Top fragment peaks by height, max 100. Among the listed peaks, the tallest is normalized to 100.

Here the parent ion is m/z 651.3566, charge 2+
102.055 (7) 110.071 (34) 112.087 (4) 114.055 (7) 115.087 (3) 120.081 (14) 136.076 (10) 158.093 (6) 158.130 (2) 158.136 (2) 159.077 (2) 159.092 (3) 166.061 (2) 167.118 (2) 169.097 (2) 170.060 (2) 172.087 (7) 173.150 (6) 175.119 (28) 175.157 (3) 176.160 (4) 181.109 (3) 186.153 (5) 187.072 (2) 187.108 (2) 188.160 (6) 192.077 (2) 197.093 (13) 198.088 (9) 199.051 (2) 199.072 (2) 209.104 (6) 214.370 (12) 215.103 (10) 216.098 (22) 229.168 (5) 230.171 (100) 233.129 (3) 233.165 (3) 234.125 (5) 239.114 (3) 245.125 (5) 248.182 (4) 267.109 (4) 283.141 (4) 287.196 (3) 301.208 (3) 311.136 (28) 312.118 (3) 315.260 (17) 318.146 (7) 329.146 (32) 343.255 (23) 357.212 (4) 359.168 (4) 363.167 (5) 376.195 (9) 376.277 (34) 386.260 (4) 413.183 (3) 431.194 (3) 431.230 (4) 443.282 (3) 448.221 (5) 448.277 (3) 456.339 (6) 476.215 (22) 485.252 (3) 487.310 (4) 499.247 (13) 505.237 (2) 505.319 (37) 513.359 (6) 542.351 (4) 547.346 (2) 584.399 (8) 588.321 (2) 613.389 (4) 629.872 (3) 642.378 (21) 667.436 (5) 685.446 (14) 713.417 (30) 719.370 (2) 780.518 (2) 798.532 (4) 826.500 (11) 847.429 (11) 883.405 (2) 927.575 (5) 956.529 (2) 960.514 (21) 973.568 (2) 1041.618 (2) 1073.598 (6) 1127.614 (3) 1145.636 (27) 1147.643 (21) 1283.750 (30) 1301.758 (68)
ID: (ac)-ATNFLAHEK(tmt), probability 99%
Share of listed intensity explained: 43% | Backbone bonds with an ion: 8 of 8 | Protein: Elongation factor 1-delta (EEF1D, P29692) | Position in protein: 2-10 | Residues whose order the peaks leave open: none
Peak identities: 102.06 E immonium; 110.07 H immonium; 114.06 b1; 120.08 F immonium; 187.11 a2; 197.09 b2-H2O; 215.10 b2; 230.17 tag ion; 311.14 b3-H2O; 312.12 b3-NH3; 329.15 b3; 357.21 y4++; 363.17 int. TNF; 376.28 y1; 448.22 a4; 476.22 b4; 487.31 y2-H2O; 505.32 y2; 642.38 y3; 713.42 y4; 826.50 y5; 973.57 y6

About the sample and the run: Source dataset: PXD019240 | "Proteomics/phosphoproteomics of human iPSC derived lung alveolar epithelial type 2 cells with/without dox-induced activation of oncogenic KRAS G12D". The sample was taken from Homo sapiens. Enzyme used for proteolysis: trypsin. For these measurements the instrument was Q Exactive HF-X. Processing: isotope clusters collapsed and converted to charge 1; other peaks left as measured.